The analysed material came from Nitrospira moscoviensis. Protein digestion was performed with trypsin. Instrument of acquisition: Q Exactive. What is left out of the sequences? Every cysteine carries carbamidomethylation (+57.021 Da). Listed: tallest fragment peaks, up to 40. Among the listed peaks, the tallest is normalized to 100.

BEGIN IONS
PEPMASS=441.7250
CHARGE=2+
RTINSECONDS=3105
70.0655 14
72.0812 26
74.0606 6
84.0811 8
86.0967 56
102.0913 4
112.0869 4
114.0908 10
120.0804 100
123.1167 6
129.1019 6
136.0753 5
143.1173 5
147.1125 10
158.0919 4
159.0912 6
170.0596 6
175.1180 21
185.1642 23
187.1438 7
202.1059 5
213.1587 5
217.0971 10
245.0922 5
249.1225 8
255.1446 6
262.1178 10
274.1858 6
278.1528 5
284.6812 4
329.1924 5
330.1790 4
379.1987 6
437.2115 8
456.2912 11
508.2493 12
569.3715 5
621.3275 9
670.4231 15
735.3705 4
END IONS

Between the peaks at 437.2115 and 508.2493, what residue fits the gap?
That is a gap of 71.0378, so it matches alanine (A) (residue mass 71.0371).

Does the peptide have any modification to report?
No, there is none to report.

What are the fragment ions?
mz,ion
175.1180,y1 +R
437.2115,y3 +FD
508.2493,y4 +A
621.3275,y5 +L
735.3705,y6 +N
262.1178,b2 +FN
158.0919,y1-NH3
245.0922,b2-NH3
86.0967,immonium L/I
112.0869,immonium R-NH3
120.0804,immonium F

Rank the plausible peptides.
{"FNLAFDR": "99%"}

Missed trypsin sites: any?
The peptide contains none.

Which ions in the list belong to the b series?
b2.

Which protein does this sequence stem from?
Uncharacterized protein (NITMOv2_0781, A0A0K2G9D2), residues 335 to 341.